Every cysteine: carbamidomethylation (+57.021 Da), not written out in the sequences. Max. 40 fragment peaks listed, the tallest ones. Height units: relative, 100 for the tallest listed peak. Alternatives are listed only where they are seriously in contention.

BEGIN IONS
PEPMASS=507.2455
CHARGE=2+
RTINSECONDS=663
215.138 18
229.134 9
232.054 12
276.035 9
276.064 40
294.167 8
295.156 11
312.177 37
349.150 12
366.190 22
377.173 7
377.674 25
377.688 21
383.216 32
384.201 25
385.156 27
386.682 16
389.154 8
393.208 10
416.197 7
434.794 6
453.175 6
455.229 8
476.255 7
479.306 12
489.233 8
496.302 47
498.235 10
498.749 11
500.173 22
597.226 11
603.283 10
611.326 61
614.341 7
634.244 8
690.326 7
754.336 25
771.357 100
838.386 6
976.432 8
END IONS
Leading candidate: ELCDIAHR
P(correct): 0.99
PTMs: only the fixed ones
Molecular formula: C41H68N14O14S
Monoisotopic mass: 1012.4760 Da
Precursor mass error: +0.4 ppm
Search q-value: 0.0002
Residues whose order the peaks leave open: E1-L2, H7-R8
Peak annotations:
m/z 312.18: y2 +HR
m/z 383.22: y3 +A
m/z 496.30: y4 +I
m/z 611.33: y5 +D
m/z 771.36: y6 +C
m/z 294.17: y2-H2O
m/z 295.16: y2-NH3
m/z 366.19: y3-NH3
m/z 754.34: y6-NH3
m/z 377.17: y6-H2O 2+
m/z 377.67: y6-NH3 2+
m/z 385.16: b3-H2O
m/z 500.17: b4-H2O
m/z 215.14: a2
m/z 498.24: precursor-H2O 2+
m/z 276.06: int(CD)

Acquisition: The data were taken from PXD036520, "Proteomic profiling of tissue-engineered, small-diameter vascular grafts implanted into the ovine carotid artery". The sample derives from Ovis aries. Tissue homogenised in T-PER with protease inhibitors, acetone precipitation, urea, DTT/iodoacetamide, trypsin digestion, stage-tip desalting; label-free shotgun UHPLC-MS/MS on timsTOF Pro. Proteins were subjected to digestion with trypsin. Instrument of acquisition: timsTOF Pro.